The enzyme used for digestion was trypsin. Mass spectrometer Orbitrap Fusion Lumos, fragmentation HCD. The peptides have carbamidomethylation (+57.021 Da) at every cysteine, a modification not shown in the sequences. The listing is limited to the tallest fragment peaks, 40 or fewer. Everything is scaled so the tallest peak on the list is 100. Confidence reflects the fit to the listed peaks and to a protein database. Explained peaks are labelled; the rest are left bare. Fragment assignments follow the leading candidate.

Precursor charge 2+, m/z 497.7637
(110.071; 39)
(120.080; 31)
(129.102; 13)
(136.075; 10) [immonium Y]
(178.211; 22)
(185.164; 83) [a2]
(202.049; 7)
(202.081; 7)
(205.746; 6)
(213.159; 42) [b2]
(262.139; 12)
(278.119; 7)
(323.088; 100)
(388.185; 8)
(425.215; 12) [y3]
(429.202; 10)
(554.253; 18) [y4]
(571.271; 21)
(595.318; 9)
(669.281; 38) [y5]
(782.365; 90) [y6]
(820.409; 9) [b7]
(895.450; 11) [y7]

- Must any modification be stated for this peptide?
  Negative.

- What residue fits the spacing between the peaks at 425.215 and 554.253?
  Observed 129.038, residue mass 129.043, matched to glutamate (E).

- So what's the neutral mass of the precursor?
  993.513 Da, from (m/z − 1.00728) × 2.

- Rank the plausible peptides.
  {"VLLDEYSR": "99%"}